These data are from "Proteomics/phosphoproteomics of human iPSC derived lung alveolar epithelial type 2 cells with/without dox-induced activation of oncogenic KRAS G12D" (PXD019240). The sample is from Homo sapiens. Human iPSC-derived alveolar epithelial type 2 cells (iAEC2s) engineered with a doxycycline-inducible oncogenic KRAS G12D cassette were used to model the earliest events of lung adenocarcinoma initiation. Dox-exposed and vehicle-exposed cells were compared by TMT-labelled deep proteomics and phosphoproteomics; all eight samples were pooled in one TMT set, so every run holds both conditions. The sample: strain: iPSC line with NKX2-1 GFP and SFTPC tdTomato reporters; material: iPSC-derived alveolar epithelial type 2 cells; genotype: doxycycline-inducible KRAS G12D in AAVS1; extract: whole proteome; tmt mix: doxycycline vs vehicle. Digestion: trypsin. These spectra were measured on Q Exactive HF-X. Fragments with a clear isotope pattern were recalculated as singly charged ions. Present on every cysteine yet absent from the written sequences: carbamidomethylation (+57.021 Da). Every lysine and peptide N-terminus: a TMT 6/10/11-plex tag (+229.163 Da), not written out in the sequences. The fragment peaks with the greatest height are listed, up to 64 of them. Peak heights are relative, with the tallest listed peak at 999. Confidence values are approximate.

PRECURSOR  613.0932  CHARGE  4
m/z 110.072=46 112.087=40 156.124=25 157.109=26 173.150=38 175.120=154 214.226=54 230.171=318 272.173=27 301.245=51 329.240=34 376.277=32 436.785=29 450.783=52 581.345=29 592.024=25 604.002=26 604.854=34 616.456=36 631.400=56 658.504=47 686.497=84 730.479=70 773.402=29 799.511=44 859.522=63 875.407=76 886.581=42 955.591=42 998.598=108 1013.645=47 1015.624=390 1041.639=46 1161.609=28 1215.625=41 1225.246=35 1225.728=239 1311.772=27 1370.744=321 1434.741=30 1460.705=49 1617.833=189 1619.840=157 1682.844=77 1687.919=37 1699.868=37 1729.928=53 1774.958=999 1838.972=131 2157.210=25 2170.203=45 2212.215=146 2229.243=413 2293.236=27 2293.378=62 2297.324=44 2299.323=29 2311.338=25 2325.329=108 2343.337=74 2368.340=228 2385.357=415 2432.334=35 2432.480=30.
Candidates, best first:
* VKPEEM[Oxidation]MDERPKTR 75%
* VKPEEMM[Oxidation]DERPKTR 25%
Too few site-determining ions to place the modification firmly.
Protein match: Apoptotic chromatin condensation inducer in the nucleus (ACIN1, Q9UKV3)
Residues: 314-327
Organism: Homo sapiens
Interpreted peaks (best match): 112.087 imm(R-17); 157.109 y(1)-18; 175.120 y(1); 230.171 whole tag; 301.245 a(1); 329.240 b(1); 658.504 a(2); 686.497 b(2); 730.479 y(4); 886.581 y(5); 998.598 y(6)-17; 1013.645 a(5); 1015.624 y(6); 1041.639 b(5); 1370.744 b(8)-64; 1434.741 b(8); 1699.868 y(12)-64